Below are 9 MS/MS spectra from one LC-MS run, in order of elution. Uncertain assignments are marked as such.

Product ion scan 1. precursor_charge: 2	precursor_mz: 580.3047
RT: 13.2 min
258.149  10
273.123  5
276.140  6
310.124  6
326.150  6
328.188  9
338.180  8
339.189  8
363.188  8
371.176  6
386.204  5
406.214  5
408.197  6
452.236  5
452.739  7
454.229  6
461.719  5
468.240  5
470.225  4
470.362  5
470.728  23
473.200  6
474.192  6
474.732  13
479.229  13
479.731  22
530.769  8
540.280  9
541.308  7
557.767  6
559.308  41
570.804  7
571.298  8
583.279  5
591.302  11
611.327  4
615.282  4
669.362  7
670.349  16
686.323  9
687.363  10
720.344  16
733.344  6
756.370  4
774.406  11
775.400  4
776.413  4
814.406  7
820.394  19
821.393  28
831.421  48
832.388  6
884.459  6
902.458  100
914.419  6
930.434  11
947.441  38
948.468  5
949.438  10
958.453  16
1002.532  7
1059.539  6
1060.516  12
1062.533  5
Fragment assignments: 258.15 b3, 363.19 y3, 386.20 b5, 559.31 y5, 571.30 precursor-H2O++, 583.28 b7-H2O, 669.36 y6-H2O, 687.36 y6, 774.41 y7, 831.42 y8, 902.46 y9
Interpretation: TGVAGSQPVSEK
Match confidence: 99%
Elemental formula: C48H82N14O19
Precursor mass error: +5.8 ppm
Share of listed intensity explained: 35%
Species: Homo sapiens

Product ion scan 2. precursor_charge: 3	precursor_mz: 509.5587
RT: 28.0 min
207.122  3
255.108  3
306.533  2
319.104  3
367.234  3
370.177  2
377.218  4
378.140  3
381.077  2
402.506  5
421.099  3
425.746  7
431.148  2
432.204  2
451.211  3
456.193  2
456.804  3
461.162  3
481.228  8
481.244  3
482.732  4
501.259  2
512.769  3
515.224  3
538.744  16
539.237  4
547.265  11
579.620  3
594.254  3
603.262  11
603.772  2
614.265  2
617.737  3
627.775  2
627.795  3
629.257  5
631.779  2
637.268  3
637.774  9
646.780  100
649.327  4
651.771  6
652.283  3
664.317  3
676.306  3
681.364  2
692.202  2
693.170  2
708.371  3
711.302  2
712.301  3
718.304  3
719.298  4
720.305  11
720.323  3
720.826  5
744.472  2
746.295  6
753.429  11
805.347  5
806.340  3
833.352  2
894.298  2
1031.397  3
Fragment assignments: 481.23 y7++, 538.74 y8++, 547.27 y4, 594.25 y9-H2O++, 603.26 y9++, 637.77 y10-H2O++, 646.78 y10++, 676.31 y5, 711.30 y11-H2O++, 720.31 y11++, 805.35 y6, 833.35 b7-H2O
Interpretation: SFSEDREEGWER
Match confidence: 99%
Elemental formula: C64H91N19O25
Precursor mass error: +7.1 ppm
Share of listed intensity explained: 51%
Species: Homo sapiens

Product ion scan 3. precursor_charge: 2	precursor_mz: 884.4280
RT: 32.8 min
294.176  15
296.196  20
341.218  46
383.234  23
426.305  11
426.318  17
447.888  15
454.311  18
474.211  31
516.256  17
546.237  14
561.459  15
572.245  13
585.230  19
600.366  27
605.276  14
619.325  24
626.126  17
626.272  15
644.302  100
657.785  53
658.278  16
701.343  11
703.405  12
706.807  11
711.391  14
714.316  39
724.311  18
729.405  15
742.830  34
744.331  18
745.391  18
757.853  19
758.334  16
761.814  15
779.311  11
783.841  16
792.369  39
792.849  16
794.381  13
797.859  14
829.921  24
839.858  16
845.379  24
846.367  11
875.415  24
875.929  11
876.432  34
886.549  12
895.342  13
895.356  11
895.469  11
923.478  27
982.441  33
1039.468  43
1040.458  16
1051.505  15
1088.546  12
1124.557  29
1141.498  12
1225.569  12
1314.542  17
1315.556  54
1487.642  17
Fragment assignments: 341.22 b4, 454.31 b5, 644.30 y6, 657.79 y12++, 711.39 b7-H2O, 714.32 y13++, 729.41 b7, 742.83 y14++, 758.33 y7, 783.84 y15-NH3++, 792.37 y15++, 845.38 y8, 875.42 precursor-H2O++, 875.93 precursor-NH3++, 923.48 b9, 982.44 y9, 1039.47 y10, 1124.56 b11, 1314.54 y12
Interpretation: ALVGIC(+71.04)TGHSNPGEDAR
Match confidence: 99%
Elemental formula: C72H118N24O26S
Precursor mass error: +2.5 ppm
Share of listed intensity explained: 44%
Species: Homo sapiens

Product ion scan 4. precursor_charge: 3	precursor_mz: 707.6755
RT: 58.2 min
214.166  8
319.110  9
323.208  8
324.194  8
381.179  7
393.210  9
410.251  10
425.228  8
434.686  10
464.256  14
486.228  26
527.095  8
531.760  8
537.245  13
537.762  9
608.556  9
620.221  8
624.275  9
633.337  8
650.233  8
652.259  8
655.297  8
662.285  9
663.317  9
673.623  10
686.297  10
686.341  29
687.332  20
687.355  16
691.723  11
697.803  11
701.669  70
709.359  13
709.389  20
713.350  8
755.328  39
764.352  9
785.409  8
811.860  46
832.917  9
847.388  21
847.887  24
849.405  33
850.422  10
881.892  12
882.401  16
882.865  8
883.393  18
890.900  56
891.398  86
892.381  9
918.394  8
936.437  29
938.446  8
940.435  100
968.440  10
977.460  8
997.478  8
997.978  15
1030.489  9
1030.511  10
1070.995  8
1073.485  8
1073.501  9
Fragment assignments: 323.21 b3-H2O, 324.19 b3-NH3, 486.23 y3, 537.25 y8++, 624.28 y9++, 686.34 y5, 697.80 y10++, 701.67 precursor-H2O+++, 709.39 b7-H2O, 755.33 y11++, 811.86 y12++, 847.39 y13++, 847.89 y13++ isotope, 849.41 y6, 881.89 y14-H2O++, 882.40 y14-NH3++, 890.90 y14++, 891.40 y14++ isotope, 936.44 y7, 940.44 y15++, 1030.51 b9-H2O, 1073.50 y8
Interpretation: QIVSALDFC(+71.04)HSYSIC(+71.04)HR
Match confidence: 99%
Elemental formula: C92H141N27O27S2
Precursor mass error: +5.4 ppm
Share of listed intensity explained: 63%
Species: Homo sapiens

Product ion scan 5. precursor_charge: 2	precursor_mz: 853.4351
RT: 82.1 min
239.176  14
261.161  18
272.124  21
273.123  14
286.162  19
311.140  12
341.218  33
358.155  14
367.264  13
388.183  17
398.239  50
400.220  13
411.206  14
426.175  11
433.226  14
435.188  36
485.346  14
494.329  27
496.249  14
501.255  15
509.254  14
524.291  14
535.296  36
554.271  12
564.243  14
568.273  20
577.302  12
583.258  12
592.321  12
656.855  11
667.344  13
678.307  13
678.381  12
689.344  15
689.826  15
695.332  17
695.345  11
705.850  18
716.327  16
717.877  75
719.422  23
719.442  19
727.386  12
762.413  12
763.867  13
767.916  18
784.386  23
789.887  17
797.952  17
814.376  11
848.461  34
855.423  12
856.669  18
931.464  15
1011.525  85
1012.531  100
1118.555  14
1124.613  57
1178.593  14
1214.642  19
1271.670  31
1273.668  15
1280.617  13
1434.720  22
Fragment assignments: 272.12 b3, 341.22 y3, 398.24 y4, 435.19 b4, 535.30 y5, 564.24 b5-H2O, 667.34 a6, 695.35 b6, 717.88 y12++, 719.42 y7, 848.46 y8, 1011.53 y9, 1012.53 y9 isotope, 1124.61 y10, 1271.67 y11, 1434.72 y12
Interpretation: DGVYFLYEALHGPPK
Match confidence: 99%
Elemental formula: C82H116N18O22
Precursor mass error: +2.6 ppm
Share of listed intensity explained: 47%
Species: Homo sapiens

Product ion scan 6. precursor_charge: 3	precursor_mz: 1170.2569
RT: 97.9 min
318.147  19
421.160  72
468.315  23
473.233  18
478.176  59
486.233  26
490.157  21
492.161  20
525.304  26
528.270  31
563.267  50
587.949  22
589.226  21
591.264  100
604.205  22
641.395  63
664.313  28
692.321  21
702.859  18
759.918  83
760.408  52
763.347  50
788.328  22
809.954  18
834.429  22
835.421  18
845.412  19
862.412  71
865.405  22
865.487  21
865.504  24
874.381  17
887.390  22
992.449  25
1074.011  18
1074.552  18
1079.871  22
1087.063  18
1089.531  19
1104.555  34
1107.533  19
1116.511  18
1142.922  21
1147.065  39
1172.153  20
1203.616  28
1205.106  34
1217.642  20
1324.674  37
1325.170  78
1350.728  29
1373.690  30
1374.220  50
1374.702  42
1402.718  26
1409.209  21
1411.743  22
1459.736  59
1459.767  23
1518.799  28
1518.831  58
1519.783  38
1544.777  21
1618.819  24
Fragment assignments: 318.15 internal-M(+15.99)GI, 421.16 b3, 478.18 b4, 490.16 internal-AC(+71.04)DE, 563.27 a5, 591.26 b5, 641.40 y6, 664.31 a6, 692.32 b6, 759.92 y15++, 763.35 b7, 862.41 b8, 865.49 y8, 1089.53 y21++, 1104.56 b10, 1217.64 b11, 1350.73 y13, 1373.69 y26++, 1374.70 a13, 1402.72 b13, 1409.21 y27++, 1459.74 y28++, 1518.83 y15, 1544.78 y30++
Interpretation: C(+71.04)VM(+15.99)GITAVEILNAC(+71.04)DEAVPAAVDSLSHPAVNLK
Match confidence: 90%
Elemental formula: C150H250N40O50S3
Precursor mass error: +2.2 ppm
Share of listed intensity explained: 49%
Species: Homo sapiens

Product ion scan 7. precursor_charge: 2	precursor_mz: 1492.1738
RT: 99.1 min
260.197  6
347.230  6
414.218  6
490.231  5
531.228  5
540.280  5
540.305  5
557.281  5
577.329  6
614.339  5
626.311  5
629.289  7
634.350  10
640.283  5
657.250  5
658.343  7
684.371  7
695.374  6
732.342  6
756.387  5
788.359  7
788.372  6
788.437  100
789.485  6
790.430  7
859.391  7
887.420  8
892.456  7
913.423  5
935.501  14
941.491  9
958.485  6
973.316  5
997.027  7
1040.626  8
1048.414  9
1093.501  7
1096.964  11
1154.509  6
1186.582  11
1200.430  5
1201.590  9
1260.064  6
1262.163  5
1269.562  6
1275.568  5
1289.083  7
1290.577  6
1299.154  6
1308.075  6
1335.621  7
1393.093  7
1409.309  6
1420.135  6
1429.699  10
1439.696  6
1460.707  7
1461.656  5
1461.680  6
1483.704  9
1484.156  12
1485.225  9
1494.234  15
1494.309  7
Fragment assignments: 260.20 y2, 347.23 y3, 634.35 y5, 788.36 b7, 788.44 y7, 859.39 b8, 913.42 b9-NH3, 935.50 y8, 1093.50 b10
Interpretation: VEQLC(+71.04)SGAAYC(+71.04)QFM(+15.99)DMLFPGC(+71.04)ISLK
Match confidence: 50%
Other possibilities: VEQLC(+71.04)SGAAYC(+71.04)QFMDM(+15.99)LFPGC(+71.04)ISLK, probability 35%
Too few site-determining ions to place the modification firmly.
Species: Homo sapiens

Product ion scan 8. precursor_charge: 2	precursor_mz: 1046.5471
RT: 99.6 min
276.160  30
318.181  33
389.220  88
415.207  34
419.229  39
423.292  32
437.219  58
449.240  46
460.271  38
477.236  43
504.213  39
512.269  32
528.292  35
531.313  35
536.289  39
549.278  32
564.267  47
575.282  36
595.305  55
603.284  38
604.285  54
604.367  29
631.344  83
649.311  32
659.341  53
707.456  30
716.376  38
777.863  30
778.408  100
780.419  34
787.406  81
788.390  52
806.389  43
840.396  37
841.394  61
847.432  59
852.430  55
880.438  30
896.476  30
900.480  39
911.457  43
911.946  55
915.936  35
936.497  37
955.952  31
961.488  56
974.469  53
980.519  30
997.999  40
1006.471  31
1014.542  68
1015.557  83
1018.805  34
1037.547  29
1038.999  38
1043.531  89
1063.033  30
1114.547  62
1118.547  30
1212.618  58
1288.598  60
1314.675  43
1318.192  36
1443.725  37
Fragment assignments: 276.16 y2, 318.18 internal-VAF, 389.22 b4, 477.24 internal-FLES, 531.31 y5, 536.29 b5, 549.28 y10-NH3++, 778.41 b7, 847.43 b8-H2O, 852.43 y15++, 896.48 y8, 961.49 y17++, 1014.54 precursor-CH4SO++, 1037.55 precursor-H2O++, 1043.53 y9, 1114.55 y10, 1314.68 y12, 1443.73 y13
Interpretation: AVAFFLESIAM(+15.99)HDIIAAEK
Match confidence: 95%
Elemental formula: C96H150N22O28S
Precursor mass error: +4.1 ppm
Share of listed intensity explained: 32%
Species: Homo sapiens

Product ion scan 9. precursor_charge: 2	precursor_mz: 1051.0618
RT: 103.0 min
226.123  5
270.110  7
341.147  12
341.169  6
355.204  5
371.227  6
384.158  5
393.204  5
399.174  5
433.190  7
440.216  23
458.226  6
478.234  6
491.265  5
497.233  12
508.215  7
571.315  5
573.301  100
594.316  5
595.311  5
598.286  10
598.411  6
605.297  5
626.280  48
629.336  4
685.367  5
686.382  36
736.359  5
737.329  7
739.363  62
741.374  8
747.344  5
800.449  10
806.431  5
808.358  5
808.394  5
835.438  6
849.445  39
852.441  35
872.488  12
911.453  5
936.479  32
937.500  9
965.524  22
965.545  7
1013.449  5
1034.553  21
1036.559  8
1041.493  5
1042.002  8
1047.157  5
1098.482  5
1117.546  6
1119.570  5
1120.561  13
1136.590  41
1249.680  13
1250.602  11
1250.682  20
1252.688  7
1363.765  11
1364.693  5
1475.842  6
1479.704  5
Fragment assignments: 605.30 y6-NH3, 739.36 b8, 835.44 b9-NH3, 852.44 b9, 965.55 b10, 1119.57 y10-NH3, 1136.59 y10, 1249.68 y11
Interpretation: SAGVQQPALLRDRSLGSAM(+15.99)K
Match confidence: 45%
Other possibilities: PQHLPSTVRRDESPTAGPR, probability 20%
The fragments do not clearly separate these candidates.

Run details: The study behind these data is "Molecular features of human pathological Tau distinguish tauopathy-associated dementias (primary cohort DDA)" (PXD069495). The sample material stems from Homo sapiens. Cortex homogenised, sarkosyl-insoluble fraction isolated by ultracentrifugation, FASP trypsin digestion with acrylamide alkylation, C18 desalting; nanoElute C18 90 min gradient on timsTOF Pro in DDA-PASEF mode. Recorded for this sample: material: cerebral cortex; clinical group: chronic traumatic encephalopathy; extract: sarkosyl-insoluble fraction. Digestion of the proteins employed trypsin. MS used: timsTOF Pro.